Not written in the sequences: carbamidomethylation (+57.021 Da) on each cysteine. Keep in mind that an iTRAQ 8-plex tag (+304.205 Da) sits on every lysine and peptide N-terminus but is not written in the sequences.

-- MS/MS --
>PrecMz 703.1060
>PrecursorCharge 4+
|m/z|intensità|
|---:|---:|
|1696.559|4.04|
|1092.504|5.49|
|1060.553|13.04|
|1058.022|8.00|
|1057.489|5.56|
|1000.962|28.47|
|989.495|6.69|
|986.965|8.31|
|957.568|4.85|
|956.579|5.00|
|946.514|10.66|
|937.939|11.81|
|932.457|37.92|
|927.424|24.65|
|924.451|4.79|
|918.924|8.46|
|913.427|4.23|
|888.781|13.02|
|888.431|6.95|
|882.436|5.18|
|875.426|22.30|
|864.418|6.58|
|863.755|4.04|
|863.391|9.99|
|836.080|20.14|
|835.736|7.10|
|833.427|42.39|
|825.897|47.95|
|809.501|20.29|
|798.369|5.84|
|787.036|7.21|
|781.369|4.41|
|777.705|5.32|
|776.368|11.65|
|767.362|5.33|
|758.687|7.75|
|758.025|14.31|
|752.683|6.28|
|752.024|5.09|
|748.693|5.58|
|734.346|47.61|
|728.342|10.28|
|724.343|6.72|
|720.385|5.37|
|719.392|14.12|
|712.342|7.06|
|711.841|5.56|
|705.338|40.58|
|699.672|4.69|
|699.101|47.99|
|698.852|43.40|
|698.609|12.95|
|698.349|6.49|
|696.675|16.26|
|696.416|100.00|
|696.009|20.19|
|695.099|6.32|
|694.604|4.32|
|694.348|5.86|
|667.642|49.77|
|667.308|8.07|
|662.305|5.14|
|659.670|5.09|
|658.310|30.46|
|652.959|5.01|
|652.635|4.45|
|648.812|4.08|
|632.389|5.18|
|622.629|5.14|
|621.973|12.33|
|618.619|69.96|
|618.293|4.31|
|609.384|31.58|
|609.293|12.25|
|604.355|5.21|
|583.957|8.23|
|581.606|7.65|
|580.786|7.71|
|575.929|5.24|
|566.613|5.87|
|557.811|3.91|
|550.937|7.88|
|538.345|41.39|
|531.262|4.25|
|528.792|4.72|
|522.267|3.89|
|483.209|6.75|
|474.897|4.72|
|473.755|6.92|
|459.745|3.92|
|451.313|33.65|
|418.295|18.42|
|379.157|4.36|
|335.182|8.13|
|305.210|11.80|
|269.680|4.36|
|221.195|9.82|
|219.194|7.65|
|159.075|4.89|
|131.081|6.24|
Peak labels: 451.313 [y1] | 538.345 [y2] | 269.680 [y2^2] | 609.384 [y3] | 696.416 [y4] | 809.501 [y5] | 956.579 [y6] | 711.841 [y10^2] | 776.368 [y11^2] | 825.897 [y12^2] | 875.426 [y13^2] | 932.457 [y14^2] | 418.295 [b1] | 604.355 [b3] | 719.392 [b4] | 833.427 [b5] | 946.514 [b6] | 1060.553 [b7] | 767.362 [y11-H2O^2] | 698.609 [p-H2O^4] | 698.852 [p-NH3^4] | 305.210 [intact tag] | 699.101 [p-NH3^4+i] | 712.342 [y10^2+i]
Suggested sequence: LGEDNINVVEGNEQFISASK, carrying a calcium ion in place of two protons (+37.947 Da) at an undetermined site (90%)
From protein: Serine protease 1 (PRSS1, P00760)
Residues: 73-92
Species: Bos taurus
Precursor neutral mass: 2808.395 Da

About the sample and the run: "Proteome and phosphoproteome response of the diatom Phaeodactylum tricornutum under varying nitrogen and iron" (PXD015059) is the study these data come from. The sample derives from Phaeodactylum tricornutum. Sample conditions: material: cells. Peptides were produced with trypsin as the protease. Data acquired on LTQ Orbitrap Velos.